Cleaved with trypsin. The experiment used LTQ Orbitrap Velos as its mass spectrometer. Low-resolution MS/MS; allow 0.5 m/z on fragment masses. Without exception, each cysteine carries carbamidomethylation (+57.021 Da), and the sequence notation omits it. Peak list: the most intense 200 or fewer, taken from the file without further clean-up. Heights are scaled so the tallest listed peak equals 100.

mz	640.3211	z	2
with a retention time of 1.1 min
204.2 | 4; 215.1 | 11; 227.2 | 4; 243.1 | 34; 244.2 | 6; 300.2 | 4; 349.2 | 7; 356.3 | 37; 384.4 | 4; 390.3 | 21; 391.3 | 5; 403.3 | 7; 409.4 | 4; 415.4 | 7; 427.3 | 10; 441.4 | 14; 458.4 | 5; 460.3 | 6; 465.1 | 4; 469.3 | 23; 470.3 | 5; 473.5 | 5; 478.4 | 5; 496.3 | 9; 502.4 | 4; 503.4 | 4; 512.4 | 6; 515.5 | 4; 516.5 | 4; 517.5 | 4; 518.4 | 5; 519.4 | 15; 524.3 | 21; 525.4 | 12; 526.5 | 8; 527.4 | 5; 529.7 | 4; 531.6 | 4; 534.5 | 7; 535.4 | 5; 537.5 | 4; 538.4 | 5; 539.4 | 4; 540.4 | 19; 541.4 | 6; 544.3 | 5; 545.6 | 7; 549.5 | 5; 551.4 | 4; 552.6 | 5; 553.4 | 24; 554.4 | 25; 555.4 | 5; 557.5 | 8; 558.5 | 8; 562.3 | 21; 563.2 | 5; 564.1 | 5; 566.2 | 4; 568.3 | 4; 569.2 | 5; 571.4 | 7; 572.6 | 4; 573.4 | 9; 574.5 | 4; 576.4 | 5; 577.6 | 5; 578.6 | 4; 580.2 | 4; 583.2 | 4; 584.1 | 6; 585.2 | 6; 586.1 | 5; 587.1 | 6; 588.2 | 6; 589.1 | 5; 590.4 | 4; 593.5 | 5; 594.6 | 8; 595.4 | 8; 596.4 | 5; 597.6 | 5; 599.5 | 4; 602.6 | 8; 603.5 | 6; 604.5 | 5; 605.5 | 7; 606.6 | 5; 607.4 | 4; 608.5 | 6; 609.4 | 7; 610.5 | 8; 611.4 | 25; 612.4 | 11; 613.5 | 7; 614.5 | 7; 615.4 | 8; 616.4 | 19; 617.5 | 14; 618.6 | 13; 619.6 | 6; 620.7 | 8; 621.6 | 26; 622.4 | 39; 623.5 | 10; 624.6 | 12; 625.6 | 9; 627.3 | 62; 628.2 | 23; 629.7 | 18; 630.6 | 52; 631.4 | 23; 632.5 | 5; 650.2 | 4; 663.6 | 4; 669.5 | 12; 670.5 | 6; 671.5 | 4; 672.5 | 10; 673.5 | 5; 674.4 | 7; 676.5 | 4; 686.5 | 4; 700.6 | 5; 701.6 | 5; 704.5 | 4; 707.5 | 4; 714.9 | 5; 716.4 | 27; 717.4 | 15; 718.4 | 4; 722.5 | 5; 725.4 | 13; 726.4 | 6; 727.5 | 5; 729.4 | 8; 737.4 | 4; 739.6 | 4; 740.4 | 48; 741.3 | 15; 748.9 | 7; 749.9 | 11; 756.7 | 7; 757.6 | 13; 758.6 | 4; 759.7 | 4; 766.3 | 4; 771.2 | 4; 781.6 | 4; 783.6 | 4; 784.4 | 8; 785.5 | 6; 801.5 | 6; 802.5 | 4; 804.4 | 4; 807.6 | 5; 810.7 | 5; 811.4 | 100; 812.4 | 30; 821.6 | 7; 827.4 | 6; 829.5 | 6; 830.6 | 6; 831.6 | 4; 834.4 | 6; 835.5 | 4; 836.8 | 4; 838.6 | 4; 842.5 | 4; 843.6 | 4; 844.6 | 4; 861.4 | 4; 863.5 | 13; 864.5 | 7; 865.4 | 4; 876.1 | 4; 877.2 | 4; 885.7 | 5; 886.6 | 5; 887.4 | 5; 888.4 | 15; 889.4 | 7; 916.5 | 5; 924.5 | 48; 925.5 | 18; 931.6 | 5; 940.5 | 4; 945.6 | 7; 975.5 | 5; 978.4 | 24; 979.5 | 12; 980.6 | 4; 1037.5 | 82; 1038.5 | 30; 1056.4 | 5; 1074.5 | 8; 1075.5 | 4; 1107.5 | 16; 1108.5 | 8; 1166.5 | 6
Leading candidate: IELLAEDFSDK (very strong, 99%)
Modifications: none
Formula: C57H90N12O21
Monoisotopic mass: 1278.6343 Da
Bonds covered: 7 of 10
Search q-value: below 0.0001
Precursor neutral mass: 1278.628 Da
Explained peaks: 215.1: a2, 243.1: b2, 349.2: y3, 356.3: b3, 441.4: a4, 469.3: b4, 470.3: b4 iso1, 496.3: y4, 519.4: y9^2+, 540.4: b5, 541.4: b5 iso1, 611.4: y5, 612.4: y5 iso1, 669.5: b6, 670.5: b6 iso1, 740.4: y6, 741.3: y6 iso1, 784.4: b7, 811.4: y7, 812.4: y7 iso1, 924.5: y8, 925.5: y8 iso1, 931.6: b8, 1037.5: y9, 1038.5: y9 iso1